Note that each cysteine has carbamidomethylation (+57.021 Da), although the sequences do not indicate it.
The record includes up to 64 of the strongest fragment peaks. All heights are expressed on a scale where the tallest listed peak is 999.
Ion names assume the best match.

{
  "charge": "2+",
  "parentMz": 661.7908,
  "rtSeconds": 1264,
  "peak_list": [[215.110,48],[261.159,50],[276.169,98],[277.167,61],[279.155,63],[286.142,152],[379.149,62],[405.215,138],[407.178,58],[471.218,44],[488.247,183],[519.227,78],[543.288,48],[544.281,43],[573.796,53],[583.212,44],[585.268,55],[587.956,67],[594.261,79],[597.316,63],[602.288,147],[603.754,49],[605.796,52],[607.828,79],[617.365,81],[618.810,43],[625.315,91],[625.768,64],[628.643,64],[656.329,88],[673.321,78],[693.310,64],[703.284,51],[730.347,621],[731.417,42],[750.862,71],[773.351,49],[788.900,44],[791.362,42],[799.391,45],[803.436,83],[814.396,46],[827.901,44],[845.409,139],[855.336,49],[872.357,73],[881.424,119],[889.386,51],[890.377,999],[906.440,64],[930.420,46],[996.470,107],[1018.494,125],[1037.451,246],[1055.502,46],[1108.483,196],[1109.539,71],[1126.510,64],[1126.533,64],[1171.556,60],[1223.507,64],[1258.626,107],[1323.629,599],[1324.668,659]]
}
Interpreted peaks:
276.169: y2+ +TR
488.247: y4+ +PD
602.288: y5+ +N
673.321: y6+ +A
730.347: y7+ +G
890.377: y8+ +C
1037.451: y9+ +F
519.227: y9++
1108.483: y10+ +A
1223.507: y11+ +D
286.142: b3+ +VDA
471.218: y4-NH3+
585.268: y5-NH3+
872.357: y8-H2O+
603.754: y11-NH3++
703.284: b7-H2O+
Top candidate: VDAFCGANPDTR
Chance of being right: 99%
Next best: none
Mass error: -3.8 ppm | Backbone bonds with an ion: 9 of 11 | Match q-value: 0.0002 | Protein: Phosphoenolpyruvate carboxykinase (ATP) (pckA, Q8X733) | Organism: Escherichia coli | Specificity: one end was not made by the enzyme | Residues the ladder does not order: P9-D10, T11-R12

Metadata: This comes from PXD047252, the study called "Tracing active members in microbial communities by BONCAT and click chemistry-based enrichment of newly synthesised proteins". The study covers Saccharomyces cerevisiae and Escherichia coli str. K-12 substr. W3110. The digest was prepared with trypsin. Instrument | Bruker Daltonics timsTOF series.